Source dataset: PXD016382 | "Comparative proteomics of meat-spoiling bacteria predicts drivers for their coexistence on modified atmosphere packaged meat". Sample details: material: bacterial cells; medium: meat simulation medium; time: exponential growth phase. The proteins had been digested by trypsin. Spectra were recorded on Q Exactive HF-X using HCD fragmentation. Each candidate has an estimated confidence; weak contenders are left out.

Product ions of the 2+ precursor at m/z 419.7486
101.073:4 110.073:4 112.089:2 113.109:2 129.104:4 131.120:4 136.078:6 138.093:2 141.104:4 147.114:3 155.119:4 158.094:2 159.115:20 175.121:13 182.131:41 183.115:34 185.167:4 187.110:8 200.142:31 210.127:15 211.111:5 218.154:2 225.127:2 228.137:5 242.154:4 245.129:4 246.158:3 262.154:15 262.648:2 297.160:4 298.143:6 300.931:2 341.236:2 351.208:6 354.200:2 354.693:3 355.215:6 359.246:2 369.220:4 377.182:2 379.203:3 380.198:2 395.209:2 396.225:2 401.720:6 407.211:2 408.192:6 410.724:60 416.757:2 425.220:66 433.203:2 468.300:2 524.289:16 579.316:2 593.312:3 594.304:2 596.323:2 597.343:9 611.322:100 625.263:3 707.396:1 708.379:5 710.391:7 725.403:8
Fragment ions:
Imm-Q: 101.073
Imm-H: 110.073
y1-H2O: 129.104
y1: 147.114
y2-H2O: 200.142
y2: 218.154
b2-NH3: 225.127
b2: 242.154
y6-H2O²⁺: 354.200
y6-NH3²⁺: 354.693
y3: 355.215
y4: 468.300
y5: 597.343
y6-H2O: 707.396
y6-NH3: 708.379
y6: 725.403
Match: IQELHAK
Confidence: probable
Matched intensity: 15%; Measured neutral mass: 837.483 Da; Order not fixed by the main ion series: none